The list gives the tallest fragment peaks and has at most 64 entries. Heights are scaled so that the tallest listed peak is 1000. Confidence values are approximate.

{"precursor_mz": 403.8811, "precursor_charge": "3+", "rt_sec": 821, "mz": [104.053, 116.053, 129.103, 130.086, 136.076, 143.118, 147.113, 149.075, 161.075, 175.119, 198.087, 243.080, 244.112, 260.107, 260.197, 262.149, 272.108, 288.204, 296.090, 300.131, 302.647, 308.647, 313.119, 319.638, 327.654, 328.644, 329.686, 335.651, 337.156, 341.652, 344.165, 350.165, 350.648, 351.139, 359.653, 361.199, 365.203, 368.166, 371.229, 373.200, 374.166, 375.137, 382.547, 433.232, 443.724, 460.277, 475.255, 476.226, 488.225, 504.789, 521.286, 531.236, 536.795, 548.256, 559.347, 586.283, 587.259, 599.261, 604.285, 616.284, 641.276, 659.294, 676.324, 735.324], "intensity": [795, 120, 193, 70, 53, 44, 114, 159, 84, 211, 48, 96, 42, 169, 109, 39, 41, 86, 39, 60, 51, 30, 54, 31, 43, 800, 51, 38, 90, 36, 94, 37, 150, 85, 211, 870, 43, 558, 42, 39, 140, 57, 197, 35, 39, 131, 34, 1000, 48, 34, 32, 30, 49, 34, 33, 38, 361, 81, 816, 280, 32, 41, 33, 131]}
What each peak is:
147.11,y(1)
260.20,y(2)
460.28,y(4)
559.35,y(5)
475.26,y(8)(2+)
129.10,y(1)-H2O
130.09,y(1)-NH3
371.23,y(3)-H2O
244.11,b(4)-NH3(2+)
382.55,parent-CH4SO(3+)
104.05,immonium M
ID: M(ox)LKDM(ox)VAEIK (0.90)
PTMs: oxidation on M1 and oxidation on M5; Formula: C51H92N12O17S2; Mass error: +5.8 ppm; Bonds covered: 5 of 9; Order not shown by the fragments: M1-L2, K3-M5, A7-E8

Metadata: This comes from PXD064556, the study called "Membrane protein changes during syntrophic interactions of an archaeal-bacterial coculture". Species listed for the study: Nitratidesulfovibrio vulgaris str. Hildenborough and Methanococcus maripaludis S2. The sample: treatment: monoculture; material: whole cells; medium: CCMA medium, anaerobic, 37 °C; time: stationary phase. Cleavage enzyme: trypsin. Note that the data were acquired on Orbitrap Exploris 480 with HCD fragmentation.